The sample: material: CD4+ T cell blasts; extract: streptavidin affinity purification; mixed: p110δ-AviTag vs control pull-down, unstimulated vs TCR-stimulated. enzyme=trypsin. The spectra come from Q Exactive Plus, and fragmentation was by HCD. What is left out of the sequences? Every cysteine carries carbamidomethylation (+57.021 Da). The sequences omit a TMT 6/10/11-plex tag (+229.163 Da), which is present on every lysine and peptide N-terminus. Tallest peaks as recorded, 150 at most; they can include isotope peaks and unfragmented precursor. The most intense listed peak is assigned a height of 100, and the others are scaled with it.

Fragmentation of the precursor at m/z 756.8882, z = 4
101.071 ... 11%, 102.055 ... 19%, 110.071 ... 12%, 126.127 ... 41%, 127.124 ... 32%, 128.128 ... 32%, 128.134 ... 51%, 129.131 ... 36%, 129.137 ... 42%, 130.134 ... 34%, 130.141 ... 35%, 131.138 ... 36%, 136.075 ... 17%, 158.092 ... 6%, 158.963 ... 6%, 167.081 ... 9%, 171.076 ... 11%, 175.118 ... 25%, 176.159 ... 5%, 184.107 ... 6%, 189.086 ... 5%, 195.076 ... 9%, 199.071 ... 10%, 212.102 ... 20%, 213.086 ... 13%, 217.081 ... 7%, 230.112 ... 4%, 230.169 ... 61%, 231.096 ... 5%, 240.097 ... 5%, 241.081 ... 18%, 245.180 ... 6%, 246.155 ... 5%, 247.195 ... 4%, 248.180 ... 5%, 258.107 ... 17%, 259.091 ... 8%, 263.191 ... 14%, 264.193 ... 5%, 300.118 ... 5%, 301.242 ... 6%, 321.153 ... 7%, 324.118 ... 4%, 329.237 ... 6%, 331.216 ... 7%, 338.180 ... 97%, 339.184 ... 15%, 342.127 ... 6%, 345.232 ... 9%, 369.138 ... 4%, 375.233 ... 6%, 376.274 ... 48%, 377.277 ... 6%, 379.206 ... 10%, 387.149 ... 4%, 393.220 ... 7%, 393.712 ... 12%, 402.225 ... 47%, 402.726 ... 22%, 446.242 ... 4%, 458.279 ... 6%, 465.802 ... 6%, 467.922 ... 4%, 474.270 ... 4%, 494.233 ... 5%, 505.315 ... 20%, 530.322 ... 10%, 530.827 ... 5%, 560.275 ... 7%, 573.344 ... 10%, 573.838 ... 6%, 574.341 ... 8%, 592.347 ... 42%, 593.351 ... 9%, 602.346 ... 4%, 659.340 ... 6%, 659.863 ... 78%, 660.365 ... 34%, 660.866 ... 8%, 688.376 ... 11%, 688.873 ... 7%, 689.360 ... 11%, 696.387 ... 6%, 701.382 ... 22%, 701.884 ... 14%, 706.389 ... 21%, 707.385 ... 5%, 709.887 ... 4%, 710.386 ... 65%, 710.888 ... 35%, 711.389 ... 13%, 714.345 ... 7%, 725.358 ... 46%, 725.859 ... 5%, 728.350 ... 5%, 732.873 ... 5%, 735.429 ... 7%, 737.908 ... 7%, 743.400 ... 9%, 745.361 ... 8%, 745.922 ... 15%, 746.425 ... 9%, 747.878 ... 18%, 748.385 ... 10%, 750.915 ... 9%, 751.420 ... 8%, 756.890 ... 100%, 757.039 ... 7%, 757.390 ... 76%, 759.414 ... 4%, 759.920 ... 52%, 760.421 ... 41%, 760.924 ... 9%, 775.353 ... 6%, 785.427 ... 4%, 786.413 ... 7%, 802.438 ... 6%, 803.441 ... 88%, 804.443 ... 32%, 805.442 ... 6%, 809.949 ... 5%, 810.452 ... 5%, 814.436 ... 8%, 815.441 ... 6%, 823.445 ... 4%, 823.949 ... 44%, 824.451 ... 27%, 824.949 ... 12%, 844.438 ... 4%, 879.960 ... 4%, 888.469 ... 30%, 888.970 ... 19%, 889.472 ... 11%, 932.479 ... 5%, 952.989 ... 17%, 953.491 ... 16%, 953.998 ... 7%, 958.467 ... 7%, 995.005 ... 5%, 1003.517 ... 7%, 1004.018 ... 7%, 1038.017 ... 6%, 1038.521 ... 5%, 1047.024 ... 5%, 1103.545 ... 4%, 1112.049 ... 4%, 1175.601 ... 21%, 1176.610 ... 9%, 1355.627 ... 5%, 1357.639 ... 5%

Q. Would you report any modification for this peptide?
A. No, nothing to report.

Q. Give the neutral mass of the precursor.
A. 3023.524 Da, which is the difference m/z − 1.00728 multiplied by 4.

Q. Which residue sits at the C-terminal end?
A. That is lysine (K).

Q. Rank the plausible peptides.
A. TIEKESGDTVQEETSEPNSEK (0.99)

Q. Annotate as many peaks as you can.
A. 101.07 = imm. Q, 102.06 = imm. E, 126.13 = reporter, 127.12 = reporter, 128.13 = reporter, 128.13 = reporter, 129.13 = reporter, 129.14 = reporter, 130.13 = reporter, 130.14 = reporter, 131.14 = reporter, 171.08 = int(TS-H2O), 184.11 = int(PN-CO), 189.09 = int(TS), 199.07 = int(ES-H2O), 212.10 = int(PN), 213.09 = int(ET-H2O), 217.08 = int(ES), 230.11 = int(QE-CO), 230.17 = intact tag, 231.10 = int(ET), 240.10 = int(QE-H2O), 241.08 = int(EE-H2O), 258.11 = int(QE), 259.09 = int(EE), 331.22 = b1, 369.14 = int(QEE-H2O), 376.27 = y1, 377.28 = y1 13C, 387.15 = int(QEE), 393.22 = y5-H2O++, 393.71 = y5-NH3++, 402.23 = y5++, 402.73 = y5++ 13C, 465.80 = b4++, 505.32 = y2, 530.32 = b5++, 530.83 = b5++ 13C, 573.34 = b3, 573.84 = b6++, 574.34 = b6++ 13C, 592.35 = y3, 593.35 = y3 13C, 602.35 = b7++, 659.86 = b8++, 660.37 = b8++ 13C, 660.87 = b8++ 13C2, 688.38 = y4-H2O, 689.36 = y4-NH3, 701.38 = b9-H2O++, 701.88 = b9-H2O++ 13C, 706.39 = y4, 710.39 = b9++, 710.89 = b9++ 13C, 711.39 = b9++ 13C2, 750.92 = b10-H2O++, 751.42 = b10-H2O++ 13C, 756.89 = parent++++, 759.92 = b10++, 760.42 = b10++ 13C, 760.92 = b10++ 13C2, 785.43 = y5-H2O, 786.41 = y5-NH3, 803.44 = y5, 804.44 = y5 13C, 805.44 = y5 13C2, 823.95 = b11++, 824.45 = b11++ 13C, 824.95 = b11++ 13C2, 879.96 = b12-NH3++, 888.47 = b12++, 888.97 = b12++ 13C, 889.47 = b12++ 13C2, 932.48 = y6, 952.99 = b13++, 953.49 = b13++ 13C, 954.00 = b13++ 13C2, 995.01 = b14-NH3++, 1003.52 = b14++, 1004.02 = b14++ 13C, 1038.02 = b15-H2O++, 1038.52 = b15-H2O++ 13C, 1047.02 = b15++

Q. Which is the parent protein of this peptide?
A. p21-activated protein kinase-interacting protein 1 (Pak1ip1, Q9DCE5), residues 326 to 346.

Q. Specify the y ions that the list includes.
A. y1, y2, y3, y4, y5 and y6.

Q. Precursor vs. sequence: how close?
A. theoretical_mz=756.8921; error=-5.1 ppm.

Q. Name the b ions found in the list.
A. b1, b3, b4, b5, b6, b7, b8, b9, b10, b11, b12, b13, b14 and b15.